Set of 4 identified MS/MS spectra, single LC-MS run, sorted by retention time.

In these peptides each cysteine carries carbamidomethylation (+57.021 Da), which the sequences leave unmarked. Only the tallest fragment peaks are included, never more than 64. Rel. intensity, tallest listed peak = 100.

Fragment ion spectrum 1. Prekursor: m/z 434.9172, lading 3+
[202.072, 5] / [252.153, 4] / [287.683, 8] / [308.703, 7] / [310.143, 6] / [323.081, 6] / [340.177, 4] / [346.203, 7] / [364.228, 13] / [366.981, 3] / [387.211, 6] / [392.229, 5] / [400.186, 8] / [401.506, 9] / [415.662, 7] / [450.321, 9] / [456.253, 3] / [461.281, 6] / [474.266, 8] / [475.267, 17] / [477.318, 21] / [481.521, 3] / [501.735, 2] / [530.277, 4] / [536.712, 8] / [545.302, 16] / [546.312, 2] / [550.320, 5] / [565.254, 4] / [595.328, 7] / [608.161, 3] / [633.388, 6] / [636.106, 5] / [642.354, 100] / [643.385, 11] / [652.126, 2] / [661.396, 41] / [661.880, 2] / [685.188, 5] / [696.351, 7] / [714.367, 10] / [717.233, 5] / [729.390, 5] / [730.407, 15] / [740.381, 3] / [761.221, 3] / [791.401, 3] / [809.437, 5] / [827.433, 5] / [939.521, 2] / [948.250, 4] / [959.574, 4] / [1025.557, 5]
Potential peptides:
  ILHLPSPAQAQK 99%
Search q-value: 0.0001; Protein match: Elongation factor 2 (PDIGIT_LOCUS278, A0A9W4XJB9); Taxon: Periconia digitata
Peak annotations: y3 (346.20), b3 (364.23), y4-18 (456.25), y4 (474.27), b4 (477.32), y10-17^2 (530.28), y5 (545.30), y11^2 (595.33), y6 (642.35), b6-18 (643.39), b6 (661.40), y7 (729.39), y9 (939.52)

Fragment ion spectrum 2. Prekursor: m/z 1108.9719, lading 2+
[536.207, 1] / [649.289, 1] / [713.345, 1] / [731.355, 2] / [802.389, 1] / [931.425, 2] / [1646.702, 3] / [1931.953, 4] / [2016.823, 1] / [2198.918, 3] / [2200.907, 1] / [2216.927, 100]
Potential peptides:
  LSADTATAAESDCQFLCGGDK 90%
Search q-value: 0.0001; Protein match: Uncharacterized protein (PDIGIT_LOCUS7240, A0A9W4UDH1); Taxon: Periconia digitata
Peak annotations: y5 (536.21), y6 (649.29), b8-18 (713.35), b8 (731.36), b9 (802.39), b10 (931.43), y19 (2016.82), precursor (2216.93)

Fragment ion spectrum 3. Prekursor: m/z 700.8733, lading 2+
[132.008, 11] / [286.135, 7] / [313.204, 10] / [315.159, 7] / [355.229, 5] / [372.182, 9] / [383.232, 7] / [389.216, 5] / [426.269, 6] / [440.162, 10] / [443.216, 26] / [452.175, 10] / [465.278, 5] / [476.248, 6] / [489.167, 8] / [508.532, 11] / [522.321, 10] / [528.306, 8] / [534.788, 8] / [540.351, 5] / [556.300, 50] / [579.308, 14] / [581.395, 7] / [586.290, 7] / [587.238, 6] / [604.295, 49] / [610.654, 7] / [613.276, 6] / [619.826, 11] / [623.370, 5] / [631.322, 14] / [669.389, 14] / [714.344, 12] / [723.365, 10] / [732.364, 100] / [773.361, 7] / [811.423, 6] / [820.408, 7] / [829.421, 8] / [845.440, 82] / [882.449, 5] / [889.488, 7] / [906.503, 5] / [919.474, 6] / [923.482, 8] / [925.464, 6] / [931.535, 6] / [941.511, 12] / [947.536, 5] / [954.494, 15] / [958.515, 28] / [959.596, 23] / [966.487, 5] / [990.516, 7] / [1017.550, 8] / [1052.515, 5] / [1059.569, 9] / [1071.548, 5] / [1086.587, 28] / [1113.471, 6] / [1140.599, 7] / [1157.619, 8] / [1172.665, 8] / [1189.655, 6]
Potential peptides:
  [Carbamyl]-SIAQILQQSQNK 90%
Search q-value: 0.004; Protein match: Band 7 domain-containing protein (PDIGIT_LOCUS8175, A0A9W4UIV3); Taxon: Periconia digitata
Peak annotations: b3 (315.16), internal QIL (355.23), y3-17 (372.18), y3 (389.22), internal IAQI (426.27), b4 (443.22), y4 (476.25), y9-18^2 (534.79), b5 (556.30), y10^2 (579.31), y5-18 (586.29), y5 (604.30), b6 (669.39), y6-18 (714.34), y6 (732.36), y7 (845.44), y8-17 (941.51), y8 (958.52), y9 (1086.59), b10 (1140.60), y10 (1157.62)

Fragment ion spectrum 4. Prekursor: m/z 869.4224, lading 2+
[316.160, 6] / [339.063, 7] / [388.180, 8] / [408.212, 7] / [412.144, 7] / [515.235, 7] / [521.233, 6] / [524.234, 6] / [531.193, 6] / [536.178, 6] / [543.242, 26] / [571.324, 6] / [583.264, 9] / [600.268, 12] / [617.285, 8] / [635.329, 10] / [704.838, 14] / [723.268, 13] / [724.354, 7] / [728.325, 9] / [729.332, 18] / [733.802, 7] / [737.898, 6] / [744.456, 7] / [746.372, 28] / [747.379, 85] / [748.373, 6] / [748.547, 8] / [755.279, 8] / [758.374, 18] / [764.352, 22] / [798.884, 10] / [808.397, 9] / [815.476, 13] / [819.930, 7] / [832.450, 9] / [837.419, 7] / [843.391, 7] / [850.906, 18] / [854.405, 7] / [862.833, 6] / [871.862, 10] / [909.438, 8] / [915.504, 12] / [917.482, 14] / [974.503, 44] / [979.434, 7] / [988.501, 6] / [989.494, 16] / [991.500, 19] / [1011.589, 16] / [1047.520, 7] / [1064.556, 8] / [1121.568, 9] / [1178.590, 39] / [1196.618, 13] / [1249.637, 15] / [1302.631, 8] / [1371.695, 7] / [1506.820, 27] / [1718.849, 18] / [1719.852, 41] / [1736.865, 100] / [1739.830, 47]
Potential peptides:
  SATAGTAGFGGLPDVFGGR 90%
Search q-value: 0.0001; Protein match: RNA polymerase II degradation factor 1 (PDIGIT_LOCUS13445, A0A9W4UQK3); Taxon: Periconia digitata
Peak annotations: b5 (388.18), b8 (617.29), y7 (747.38), b9 (764.35), y9 (917.48), y10 (974.50), b12 (991.50), y11 (1121.57), y12 (1178.59), y13 (1249.64), b15 (1302.63)

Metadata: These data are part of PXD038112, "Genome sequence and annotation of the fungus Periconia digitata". In terms of species, the sample is from Periconia digitata. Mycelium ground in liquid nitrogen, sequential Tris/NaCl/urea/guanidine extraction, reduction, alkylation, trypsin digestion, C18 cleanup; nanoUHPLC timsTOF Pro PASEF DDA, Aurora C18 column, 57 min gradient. Sample details: strain: Y3 (CNCM I-4278); material: mycelium. The digesting enzyme was trypsin. Tandem mass spectra were obtained on timsTOF Pro.